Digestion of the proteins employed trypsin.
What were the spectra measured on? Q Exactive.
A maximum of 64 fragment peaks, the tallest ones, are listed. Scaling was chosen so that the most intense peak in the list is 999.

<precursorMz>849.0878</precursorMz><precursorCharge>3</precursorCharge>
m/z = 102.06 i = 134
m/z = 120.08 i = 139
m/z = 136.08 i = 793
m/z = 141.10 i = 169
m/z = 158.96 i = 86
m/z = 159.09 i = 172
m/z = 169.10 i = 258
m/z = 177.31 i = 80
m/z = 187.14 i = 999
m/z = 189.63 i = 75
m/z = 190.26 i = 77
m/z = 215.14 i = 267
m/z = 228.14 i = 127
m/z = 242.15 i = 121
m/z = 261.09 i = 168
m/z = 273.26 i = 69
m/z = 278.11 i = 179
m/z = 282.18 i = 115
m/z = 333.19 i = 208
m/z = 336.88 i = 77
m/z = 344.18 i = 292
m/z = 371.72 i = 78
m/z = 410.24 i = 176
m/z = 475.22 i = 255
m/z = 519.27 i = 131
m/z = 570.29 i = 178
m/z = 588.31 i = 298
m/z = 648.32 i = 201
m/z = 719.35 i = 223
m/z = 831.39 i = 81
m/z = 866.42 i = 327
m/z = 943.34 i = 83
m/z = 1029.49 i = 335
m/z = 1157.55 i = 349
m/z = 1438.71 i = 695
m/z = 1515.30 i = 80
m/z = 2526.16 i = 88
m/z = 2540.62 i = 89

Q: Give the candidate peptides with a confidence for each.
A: TIEMLINYEPALQYFAEWWK
Estimated probability: 99%

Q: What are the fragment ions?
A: 187.14 a2 | 136.08 immonium Y | 1438.71 y11 | 1157.55 y8 | 1029.49 y7 | 866.42 y6 | 588.31 b5 | 344.18 b3 | 215.14 b2 | 169.10 PA internal | 475.22 b4 | 719.35 y5 | 333.19 y2 | 648.32 y4 | 278.11 NY internal | 570.29 b5-H2O | 410.24 PALQ internal | 159.09 immonium W | 141.10 PA-CO internal | 261.09 EM internal | 120.08 immonium F | 102.06 immonium E | 519.27 y3 | 228.14 IN internal | 242.15 LQ internal | 282.18 PAL internal

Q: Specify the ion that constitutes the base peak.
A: mz=187.14; ion=a2; description=the first 2 residues (TI), charge 1+, minus CO

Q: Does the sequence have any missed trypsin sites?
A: None.

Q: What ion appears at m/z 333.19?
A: m/z: 333.19 | Ion: y2 | Description: the last 2 residues (WK), charge 1+